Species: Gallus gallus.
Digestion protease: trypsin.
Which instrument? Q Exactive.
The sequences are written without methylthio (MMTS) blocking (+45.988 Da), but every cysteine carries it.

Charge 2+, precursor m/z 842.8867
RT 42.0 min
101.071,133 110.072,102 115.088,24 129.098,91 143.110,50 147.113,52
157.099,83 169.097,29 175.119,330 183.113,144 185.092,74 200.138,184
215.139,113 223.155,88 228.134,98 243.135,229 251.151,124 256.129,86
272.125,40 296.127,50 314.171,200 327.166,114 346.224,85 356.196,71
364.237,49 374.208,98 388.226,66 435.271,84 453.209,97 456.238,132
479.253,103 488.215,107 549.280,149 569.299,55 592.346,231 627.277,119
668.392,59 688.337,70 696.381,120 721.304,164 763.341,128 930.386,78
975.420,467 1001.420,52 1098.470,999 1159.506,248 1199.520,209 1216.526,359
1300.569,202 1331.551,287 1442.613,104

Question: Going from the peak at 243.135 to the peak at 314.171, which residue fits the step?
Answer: Subtraction gives 71.036, which matches the residue mass of alanine (A) (71.037).

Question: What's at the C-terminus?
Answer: R, that is, arginine.

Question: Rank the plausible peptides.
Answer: LEAATTPATSDSYSDR [confident, 99%]

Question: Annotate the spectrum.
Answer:
mz,ion
1098.470,y10
175.119,y1
243.135,b2
1199.520,y11
1300.569,y12
314.171,b3
627.277,y5
215.139,a2
930.386,y8
569.299,b6-H2O
1001.420,y9
272.125,int. EAA

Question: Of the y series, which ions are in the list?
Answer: y1, y5, y8, y9, y10, y11 and y12.

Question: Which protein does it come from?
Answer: Protein phosphatase 1 regulatory subunit (PPP1R12B, A0A3Q2UI67), residues 886 to 901 (other genes whose proteins hold it: 2).

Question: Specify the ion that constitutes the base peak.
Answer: m/z 1098.470 represents y10, namely the last 10 residues (PATSDSYSDR), charge 1+.